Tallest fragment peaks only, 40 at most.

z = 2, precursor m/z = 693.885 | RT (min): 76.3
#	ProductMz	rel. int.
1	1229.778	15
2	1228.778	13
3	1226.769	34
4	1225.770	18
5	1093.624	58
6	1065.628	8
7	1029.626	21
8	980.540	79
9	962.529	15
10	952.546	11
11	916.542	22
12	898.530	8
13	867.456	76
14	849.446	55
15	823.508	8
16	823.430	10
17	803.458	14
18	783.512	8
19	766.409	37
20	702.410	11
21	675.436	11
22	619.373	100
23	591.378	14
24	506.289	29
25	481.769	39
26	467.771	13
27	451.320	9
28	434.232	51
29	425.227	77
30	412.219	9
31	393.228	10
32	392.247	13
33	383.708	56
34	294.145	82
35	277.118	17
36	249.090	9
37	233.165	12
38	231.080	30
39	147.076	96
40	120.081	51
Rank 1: [+304.2071]-SNIM[+15.9949]TLLFQ
Estimated confidence: confident
Modifications: a TMTpro tag on the N-terminus and oxidation on M4
Theoretical neutral mass: 1385.7549 Da
Matched intensity: 68%
Backbone bonds with an ion: 8 of 8
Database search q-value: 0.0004
Neutral mass: 1385.755 Da
Specificity: one end was not made by the enzyme
Assigned peaks: y1 (147.076), y2 (294.145), b1 (392.247), b2 (506.289), b3 (619.373), b4 (766.409), b5 (867.456), b6 (980.540), b7 (1093.624), y2-NH3 (277.118), b4-CH4SO (702.410), b5-CH4SO (803.458), b5-H2O (849.446), b6-CH4SO (916.542), b6-H2O (962.529), b7-CH4SO (1029.626), a3 (591.378), a6 (952.546), a7 (1065.628), int(M[+15.9949]T-H2O) (231.080), int(M[+15.9949]T) (249.090), immonium F (120.081)

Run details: Sample species: Mus musculus. Digested with trypsin. The peptide ions were fragmented by HCD.